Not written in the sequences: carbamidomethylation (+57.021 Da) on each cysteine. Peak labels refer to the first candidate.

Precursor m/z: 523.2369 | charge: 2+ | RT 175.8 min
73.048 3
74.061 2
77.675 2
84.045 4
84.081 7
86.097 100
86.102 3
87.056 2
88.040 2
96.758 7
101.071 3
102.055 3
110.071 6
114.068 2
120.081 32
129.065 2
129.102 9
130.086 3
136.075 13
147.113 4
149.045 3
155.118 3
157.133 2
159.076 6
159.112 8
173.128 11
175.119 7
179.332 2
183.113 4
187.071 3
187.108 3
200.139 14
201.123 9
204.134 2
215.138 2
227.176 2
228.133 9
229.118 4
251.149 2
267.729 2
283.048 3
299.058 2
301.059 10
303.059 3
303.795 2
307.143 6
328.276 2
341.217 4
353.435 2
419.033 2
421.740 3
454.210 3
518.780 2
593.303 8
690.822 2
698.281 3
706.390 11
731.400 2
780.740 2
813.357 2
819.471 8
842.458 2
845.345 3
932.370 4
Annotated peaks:
y1+ 147.113
y2+ 307.143
y3+ 454.210
y5+ 698.281
y6+ 845.345
y7+ 932.370
b2+ 201.123
y1-H2O+ 129.102
y1-NH3+ 130.086
b2-H2O+ 183.113
a2+ 173.128
imm(E-H2O) 84.045
imm(K-NH3) 84.081
imm(L/I) 86.097
imm(D) 88.040
imm(E) 102.055
imm(F) 120.081
First choice: ISFDEFCK (very high, 99%)
Chemical formula: C47H68N10O15S
Theoretical neutral mass: 1044.4586 Da
Share of listed intensity explained: 52%
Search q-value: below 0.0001
Protein: EF-hand domain-containing protein (TRIADDRAFT_49810, B3RJK3)
Order not shown by the fragments: D4-E5
Looks chimeric with: NLILSAYPR (2+), giving y1+ 175.119, b2+ 228.133, b3+ 341.217, y5+ 593.303, y6+ 706.390, y7+ 819.471

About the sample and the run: Source organism: Trichoplax sp. H2. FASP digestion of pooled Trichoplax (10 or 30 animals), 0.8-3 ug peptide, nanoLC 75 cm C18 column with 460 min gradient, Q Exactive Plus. Cleaved with trypsin. How were the ions fragmented? By HCD.